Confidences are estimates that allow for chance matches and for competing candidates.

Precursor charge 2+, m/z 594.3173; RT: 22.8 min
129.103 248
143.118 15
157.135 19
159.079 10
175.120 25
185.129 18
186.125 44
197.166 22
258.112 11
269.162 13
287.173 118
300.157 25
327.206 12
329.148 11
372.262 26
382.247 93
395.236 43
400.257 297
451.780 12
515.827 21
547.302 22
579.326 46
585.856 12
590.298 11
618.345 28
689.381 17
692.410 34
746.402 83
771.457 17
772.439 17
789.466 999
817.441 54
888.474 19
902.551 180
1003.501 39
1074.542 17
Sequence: IADAAGAAGAMLR - highly likely, 90%
Modified residues: none
Calculated mass: 1186.6128 Da
Mass error: +6.1 ppm
Matched intensity: 14%
Bonds covered: 9 of 12
Protein match: histidine kinase (C3Y92_10030, A0A4P6HKR5)
Observed mass: 1186.620 Da
What each peak is:
y8	746.402
y9	817.441
y11	1003.501
y6	618.345
b3	300.157
y1	175.120
y5	547.302
y10	888.474
a2	157.135
b2	185.129
y7	689.381
y12	1074.542
Likely also present: TGKLPIGTFVR, charge 2, m/z 594.86; its peaks: b2 159.079, b3 287.173, b4 400.257, y5 579.326, y6 692.410, y7 789.466, y8 902.551

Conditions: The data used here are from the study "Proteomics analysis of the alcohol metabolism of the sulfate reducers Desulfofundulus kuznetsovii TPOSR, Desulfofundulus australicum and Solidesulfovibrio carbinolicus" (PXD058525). Proteins were proteolysed with trypsin. Run on Orbitrap Exploris 480, fragmented with HCD.